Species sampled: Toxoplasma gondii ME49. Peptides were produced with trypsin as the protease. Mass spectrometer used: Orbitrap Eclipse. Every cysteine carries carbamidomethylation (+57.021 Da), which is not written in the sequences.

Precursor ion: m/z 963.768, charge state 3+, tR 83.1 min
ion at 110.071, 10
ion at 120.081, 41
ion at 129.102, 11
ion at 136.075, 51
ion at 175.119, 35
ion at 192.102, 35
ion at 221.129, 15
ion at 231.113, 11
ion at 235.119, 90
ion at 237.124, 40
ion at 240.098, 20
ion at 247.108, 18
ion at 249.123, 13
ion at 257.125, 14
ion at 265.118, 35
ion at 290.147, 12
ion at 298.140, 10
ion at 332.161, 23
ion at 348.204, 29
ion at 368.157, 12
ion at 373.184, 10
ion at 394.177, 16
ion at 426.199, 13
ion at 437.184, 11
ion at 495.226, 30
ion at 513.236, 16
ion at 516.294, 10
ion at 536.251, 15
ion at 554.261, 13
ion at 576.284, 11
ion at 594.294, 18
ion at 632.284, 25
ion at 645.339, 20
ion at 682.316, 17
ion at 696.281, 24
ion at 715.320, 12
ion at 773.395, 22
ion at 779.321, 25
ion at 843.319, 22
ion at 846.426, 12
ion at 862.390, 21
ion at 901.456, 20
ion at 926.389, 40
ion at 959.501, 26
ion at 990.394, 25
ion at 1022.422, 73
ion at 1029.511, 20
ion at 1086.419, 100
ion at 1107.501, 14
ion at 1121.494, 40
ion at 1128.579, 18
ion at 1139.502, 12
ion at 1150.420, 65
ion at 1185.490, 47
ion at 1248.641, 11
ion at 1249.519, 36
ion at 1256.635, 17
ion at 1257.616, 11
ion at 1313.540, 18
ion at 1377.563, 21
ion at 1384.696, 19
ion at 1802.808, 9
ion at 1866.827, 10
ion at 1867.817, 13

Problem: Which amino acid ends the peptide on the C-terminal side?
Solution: R (arginine).

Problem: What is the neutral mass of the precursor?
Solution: It is 2888.282 Da, since (m/z − 1.00728) × 3 gives that value.

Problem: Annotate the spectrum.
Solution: [(110.071, "immonium H"), (120.081, "immonium F"), (136.075, "immonium Y"), (175.119, "y1"), (221.129, "internal TF-CO"), (231.113, "internal TF-H2O"), (235.119, "internal PH"), (237.124, "a2"), (247.108, "b2-H2O"), (249.123, "internal TF"), (257.125, "internal QQ"), (265.118, "b2"), (290.147, "y2"), (298.140, "internal PAE"), (348.204, "internal PHL"), (373.184, "y3-CH4SO"), (394.177, "b3-H2O"), (426.199, "internal PAEQ"), (437.184, "y3"), (495.226, "b4-H2O"), (513.236, "b4"), (516.294, "internal PHLPA"), (536.251, "y4"), (554.261, "internal PAEQQ"), (594.294, "b5-H2O"), (632.284, "y5-CH4SO"), (645.339, "internal PHLPAE"), (682.316, "internal PAEQQQ"), (696.281, "y5"), (779.321, "y6-CH4SO"), (843.319, "y6"), (846.426, "b7"), (926.389, "y7-CH4SO"), (959.501, "b8"), (990.394, "y7"), (1086.419, "y8-CH4SO"), (1107.501, "y18-CH4SO++"), (1139.502, "y18++"), (1150.420, "y8"), (1185.490, "y9-CH4SO"), (1256.635, "b11"), (1313.540, "y10-CH4SO"), (1377.563, "y10"), (1384.696, "b12")]

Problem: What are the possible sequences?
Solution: YTFTVPHLPAEQQQVCFM[Oxidation]CVM[Oxidation]DR
Confidence in the match: 99%

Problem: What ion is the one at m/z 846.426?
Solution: You are looking at b7 at m/z 846.426, which corresponds to the first 7 residues (YTFTVPH), charge 1+.

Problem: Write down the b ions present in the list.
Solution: b2, b4, b7, b8, b11 and b12.